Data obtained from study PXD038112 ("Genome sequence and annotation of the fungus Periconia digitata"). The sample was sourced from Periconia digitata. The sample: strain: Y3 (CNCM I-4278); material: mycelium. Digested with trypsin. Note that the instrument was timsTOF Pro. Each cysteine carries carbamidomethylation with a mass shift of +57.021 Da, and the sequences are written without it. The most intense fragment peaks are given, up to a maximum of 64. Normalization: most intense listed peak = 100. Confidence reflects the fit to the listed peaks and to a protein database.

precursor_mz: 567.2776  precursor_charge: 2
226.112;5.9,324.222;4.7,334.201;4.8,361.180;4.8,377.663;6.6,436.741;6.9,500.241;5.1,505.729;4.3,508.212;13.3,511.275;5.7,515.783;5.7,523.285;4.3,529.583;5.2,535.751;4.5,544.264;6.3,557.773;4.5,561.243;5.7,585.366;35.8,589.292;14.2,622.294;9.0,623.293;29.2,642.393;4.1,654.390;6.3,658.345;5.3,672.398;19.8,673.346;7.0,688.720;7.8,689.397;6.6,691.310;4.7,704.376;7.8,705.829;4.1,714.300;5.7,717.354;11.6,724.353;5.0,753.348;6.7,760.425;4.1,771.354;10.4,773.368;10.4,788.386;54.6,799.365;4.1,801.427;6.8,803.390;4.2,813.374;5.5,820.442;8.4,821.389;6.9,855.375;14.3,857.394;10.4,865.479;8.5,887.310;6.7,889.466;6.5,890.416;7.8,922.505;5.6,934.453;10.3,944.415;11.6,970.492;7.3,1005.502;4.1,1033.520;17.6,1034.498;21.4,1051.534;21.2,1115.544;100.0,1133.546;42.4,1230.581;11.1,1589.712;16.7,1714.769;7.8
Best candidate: QADM[+15.9949]SPILSR
Conf.: 90%
Elemental formula: C46H80N14O17S; Precursor mass error: -12.3 ppm; Explained intensity: 13%; Cleavages seen: 4 of 9; From protein: Actin-related protein 2/3 complex subunit 5 (PDIGIT_LOCUS6851, A0A9W4XUX1); Position in protein: 91-100; Species: Periconia digitata; Precursor neutral mass: 1132.541 Da
Assigned peaks:
226.112;5.9 [?],324.222;4.7 [?],334.201;4.8 [?],361.180;4.8 [?],377.663;6.6 [?],436.741;6.9 [?],500.241;5.1 [?],505.729;4.3 [?],508.212;13.3 [?],511.275;5.7 [?],515.783;5.7 [?],523.285;4.3 [?],529.583;5.2 [?],535.751;4.5 [?],544.264;6.3 [?],557.773;4.5 [?],561.243;5.7 [?],585.366;35.8 [y5],589.292;14.2 [?],622.294;9.0 [?],623.293;29.2 [?],642.393;4.1 [?],654.390;6.3 [y6-H2O],658.345;5.3 [?],672.398;19.8 [y6],673.346;7.0 [?],688.720;7.8 [?],689.397;6.6 [?],691.310;4.7 [?],704.376;7.8 [?],705.829;4.1 [?],714.300;5.7 [?],717.354;11.6 [?],724.353;5.0 [?],753.348;6.7 [?],760.425;4.1 [?],771.354;10.4 [?],773.368;10.4 [?],788.386;54.6 [?],799.365;4.1 [?],801.427;6.8 [y7-H2O],803.390;4.2 [?],813.374;5.5 [?],820.442;8.4 [?],821.389;6.9 [?],855.375;14.3 [b8-NH3],857.394;10.4 [?],865.479;8.5 [?],887.310;6.7 [?],889.466;6.5 [?],890.416;7.8 [?],922.505;5.6 [?],934.453;10.3 [y8],944.415;11.6 [?],970.492;7.3 [?],1005.502;4.1 [y9],1033.520;17.6 [?],1034.498;21.4 [?],1051.534;21.2 [?],1115.544;100.0 [?],1133.546;42.4 [?],1230.581;11.1 [?],1589.712;16.7 [?],1714.769;7.8 [?]